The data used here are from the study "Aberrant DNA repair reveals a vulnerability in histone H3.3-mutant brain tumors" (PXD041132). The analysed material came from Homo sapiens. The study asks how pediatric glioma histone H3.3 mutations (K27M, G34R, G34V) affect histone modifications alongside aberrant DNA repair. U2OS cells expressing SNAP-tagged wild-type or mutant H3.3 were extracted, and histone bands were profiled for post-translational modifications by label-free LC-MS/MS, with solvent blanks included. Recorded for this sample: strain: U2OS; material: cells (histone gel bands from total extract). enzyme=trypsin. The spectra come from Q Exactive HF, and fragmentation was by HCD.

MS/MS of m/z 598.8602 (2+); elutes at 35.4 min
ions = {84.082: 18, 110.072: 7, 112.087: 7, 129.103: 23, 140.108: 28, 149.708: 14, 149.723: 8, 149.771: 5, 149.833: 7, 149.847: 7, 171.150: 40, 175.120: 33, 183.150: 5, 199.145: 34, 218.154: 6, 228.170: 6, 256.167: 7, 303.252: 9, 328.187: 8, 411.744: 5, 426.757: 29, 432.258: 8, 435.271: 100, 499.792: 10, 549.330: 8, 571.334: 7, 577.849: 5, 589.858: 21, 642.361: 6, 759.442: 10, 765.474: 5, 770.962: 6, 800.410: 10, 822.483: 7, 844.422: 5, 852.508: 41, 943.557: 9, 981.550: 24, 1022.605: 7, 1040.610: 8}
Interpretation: VVEPK[Propionyl]RAVSR (prob. 90%)
Modified residues: propionylation on K5
Formula: C52H93N17O15
Cleavages seen: 5 of 9
Measured neutral mass: 1195.706 Da
Peaks accounted for: 112.087: immonium R-NH3; 171.150: a2; 175.120: y1; 199.145: b2; 328.187: b3; 426.757: y7-NH3 2+; 432.258: y4; 435.271: y7 2+; 499.792: y8 2+; 549.330: y9 2+; 571.334: y5-NH3; 589.858: precursor-H2O 2+; 852.508: y7-NH3; 981.550: y8-NH3; 1022.605: b9